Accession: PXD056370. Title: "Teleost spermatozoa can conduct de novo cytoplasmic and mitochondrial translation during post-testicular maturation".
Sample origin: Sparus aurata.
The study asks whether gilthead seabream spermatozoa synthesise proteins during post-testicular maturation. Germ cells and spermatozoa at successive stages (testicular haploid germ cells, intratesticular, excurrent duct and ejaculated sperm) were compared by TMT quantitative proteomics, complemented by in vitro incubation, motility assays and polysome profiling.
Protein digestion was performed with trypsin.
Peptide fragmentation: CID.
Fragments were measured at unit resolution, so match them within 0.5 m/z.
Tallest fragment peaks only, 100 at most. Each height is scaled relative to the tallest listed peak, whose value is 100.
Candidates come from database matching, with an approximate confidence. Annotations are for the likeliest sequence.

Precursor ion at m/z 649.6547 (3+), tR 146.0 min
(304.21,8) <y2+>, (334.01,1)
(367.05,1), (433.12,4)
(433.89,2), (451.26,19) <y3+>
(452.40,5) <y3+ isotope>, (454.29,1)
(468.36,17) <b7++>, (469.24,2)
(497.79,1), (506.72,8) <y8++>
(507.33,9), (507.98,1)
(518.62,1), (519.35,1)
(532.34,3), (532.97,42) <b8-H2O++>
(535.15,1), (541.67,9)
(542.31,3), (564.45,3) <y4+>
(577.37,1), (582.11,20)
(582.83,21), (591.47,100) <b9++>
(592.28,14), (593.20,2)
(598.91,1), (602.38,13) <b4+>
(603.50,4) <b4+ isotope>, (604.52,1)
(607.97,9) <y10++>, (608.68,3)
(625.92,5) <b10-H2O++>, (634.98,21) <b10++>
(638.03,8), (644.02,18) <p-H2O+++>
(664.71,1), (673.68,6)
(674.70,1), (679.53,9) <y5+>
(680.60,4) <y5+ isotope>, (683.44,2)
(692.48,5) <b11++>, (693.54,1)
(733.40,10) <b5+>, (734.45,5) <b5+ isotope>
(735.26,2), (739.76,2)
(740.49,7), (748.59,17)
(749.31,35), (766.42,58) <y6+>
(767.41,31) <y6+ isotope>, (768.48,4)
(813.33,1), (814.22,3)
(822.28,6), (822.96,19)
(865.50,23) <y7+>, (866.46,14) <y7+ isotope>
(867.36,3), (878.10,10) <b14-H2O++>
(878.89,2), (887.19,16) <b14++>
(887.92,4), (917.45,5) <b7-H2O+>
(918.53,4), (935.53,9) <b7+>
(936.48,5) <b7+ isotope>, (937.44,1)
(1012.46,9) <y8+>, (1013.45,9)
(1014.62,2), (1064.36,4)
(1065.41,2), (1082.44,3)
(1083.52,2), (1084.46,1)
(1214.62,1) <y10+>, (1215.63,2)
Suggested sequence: [TMT6plex]-AMGIMN[Deamidated]SFVSDIFER [0.90]
Theoretical neutral mass: 1945.9481 Da | Intensity explained: 65% | Backbone bonds with an ion: 10 of 14 | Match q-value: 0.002